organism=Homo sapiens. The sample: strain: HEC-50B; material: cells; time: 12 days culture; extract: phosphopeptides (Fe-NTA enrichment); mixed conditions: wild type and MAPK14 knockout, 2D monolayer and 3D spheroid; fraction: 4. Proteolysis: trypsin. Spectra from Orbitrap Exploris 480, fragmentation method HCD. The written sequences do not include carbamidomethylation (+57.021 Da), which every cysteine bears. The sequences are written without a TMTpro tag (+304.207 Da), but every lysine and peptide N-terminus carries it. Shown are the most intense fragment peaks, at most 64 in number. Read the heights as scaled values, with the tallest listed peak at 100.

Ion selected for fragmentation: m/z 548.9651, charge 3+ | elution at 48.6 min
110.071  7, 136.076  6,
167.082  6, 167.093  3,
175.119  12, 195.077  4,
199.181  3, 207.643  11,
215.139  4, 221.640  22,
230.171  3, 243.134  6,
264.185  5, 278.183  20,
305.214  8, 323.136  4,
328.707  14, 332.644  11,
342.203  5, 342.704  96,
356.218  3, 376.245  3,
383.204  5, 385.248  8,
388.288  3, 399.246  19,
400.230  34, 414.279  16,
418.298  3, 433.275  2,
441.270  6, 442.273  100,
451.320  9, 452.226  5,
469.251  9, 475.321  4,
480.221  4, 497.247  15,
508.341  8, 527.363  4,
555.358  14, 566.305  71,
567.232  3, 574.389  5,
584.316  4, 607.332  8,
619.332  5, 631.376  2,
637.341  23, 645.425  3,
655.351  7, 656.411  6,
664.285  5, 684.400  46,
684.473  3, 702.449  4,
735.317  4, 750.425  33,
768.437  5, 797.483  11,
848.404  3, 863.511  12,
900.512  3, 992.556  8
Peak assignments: b1+ at 442.273, b3++ at 342.704, y5-H3PO4+ at 566.305, b3+ at 684.400, y3+ at 400.230, y7-H3PO4+ at 750.425, y6-H3PO4+ at 637.341, b1++ at 221.640, b2++ at 278.183, b4++ at 399.246, a1+ at 414.279, b2+ at 555.358, y8-H3PO4+ at 863.511, y1+ at 175.119, y5++ at 332.644, b4+ at 797.483, y4-H3PO4+ at 469.251, intact tag at 305.214, y9-H3PO4+ at 992.556, Imm-H at 110.071, int IE at 243.134, a3+ at 656.411, y3-NH3+ at 383.204, y5+ at 664.285, y6+ at 735.317, int IE-CO at 215.139, a2+ at 527.363, y7+ at 848.404, y4+ at 567.232, int IEI at 356.218
Possible identities: {"HIEIIAPS[+79.9663]PQR": 0.99}
Modifications: phosphorylation on S8
Chemical formula: C64[13C]7H119N18[15N]2O22P
Bond coverage: 9 of 10
Protein match: Eukaryotic translation initiation factor 2-alpha kinase 3 (EIF2AK3, Q9NZJ5)
Neutral mass: 1643.873 Da